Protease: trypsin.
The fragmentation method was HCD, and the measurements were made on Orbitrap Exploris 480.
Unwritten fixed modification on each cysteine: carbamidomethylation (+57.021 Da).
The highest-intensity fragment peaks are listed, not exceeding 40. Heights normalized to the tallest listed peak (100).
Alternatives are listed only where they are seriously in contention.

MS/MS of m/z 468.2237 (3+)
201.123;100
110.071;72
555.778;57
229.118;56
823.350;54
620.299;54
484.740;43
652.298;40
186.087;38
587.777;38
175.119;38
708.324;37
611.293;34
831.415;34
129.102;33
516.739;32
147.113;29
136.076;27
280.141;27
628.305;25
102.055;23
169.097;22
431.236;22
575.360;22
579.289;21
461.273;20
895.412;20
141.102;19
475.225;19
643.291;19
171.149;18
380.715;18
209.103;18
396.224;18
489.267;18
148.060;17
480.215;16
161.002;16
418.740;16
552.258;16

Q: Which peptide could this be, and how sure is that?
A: VEAAHAM[+15.9949]M[+15.9949]VNAAR (0.99)

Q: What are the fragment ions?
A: 102.055 imm E; 110.071 imm H; 175.119 y1; 186.087 int. NA; 201.123 a2; 209.103 int. AH; 229.118 b2; 280.141 int. AAH; 431.236 y4; 484.740 y9-CH4SO++; 516.739 y9++; 552.258 y10++; 555.778 y11-CH4SO++; 579.289 b6; 587.777 y11++; 620.299 y12-CH4SO++; 643.291 y12-H2O++; 652.298 y12++; 831.415 y8-CH4SO; 895.412 y8

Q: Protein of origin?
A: Acyl-CoA dehydrogenase (C0Q91_03450, A0A2A2UIA1, Streptomyces albidoflavus), residues 308 to 320.

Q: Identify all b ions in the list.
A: b2 and b6.

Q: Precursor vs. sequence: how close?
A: The expected m/z is 468.2237, making the error 0.0 ppm.

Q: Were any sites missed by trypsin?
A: No site was missed.